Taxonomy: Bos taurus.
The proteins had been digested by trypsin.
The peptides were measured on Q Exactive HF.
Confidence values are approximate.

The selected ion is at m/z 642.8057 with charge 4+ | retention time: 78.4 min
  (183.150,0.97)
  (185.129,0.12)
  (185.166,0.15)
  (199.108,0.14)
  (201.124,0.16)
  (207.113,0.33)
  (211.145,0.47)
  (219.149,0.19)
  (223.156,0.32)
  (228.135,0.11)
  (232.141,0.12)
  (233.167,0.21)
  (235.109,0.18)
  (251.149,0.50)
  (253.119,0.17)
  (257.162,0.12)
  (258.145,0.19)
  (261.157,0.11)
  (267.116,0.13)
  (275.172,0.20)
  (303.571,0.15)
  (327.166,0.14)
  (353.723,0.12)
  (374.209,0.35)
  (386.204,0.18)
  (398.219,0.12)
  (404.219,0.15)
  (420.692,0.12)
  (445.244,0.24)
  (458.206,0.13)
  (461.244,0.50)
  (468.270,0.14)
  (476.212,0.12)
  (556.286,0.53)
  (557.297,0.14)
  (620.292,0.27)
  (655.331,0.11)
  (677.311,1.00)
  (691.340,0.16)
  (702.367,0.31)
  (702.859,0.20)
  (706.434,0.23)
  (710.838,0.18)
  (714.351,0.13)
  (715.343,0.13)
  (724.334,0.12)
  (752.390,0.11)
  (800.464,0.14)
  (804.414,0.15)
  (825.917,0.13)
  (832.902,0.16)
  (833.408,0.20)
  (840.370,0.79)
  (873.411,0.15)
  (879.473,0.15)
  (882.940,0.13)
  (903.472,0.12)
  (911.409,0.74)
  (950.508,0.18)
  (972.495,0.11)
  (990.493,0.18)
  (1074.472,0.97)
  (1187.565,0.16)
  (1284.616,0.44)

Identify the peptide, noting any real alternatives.
SAMSVQSSLVMYPIYAYGSEEQK
Assignment confidence: firm, 99%

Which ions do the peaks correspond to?
y2-H2O 257.162, y2-NH3 258.145, y2 275.172, int. YPI 374.209, y3-H2O 386.204, y3 404.219, y7^2 420.692, int. PIYA 445.244, b5-H2O 458.206, b5 476.212, y5 620.292, y6 677.311, y12-H2O^2 715.343, y12^2 724.334, y7 840.370, b9-H2O 873.411, y8 911.409, b10-H2O 972.495, b10 990.493, y9 1074.472, y10 1187.565, b12 1284.616

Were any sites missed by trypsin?
The peptide contains none.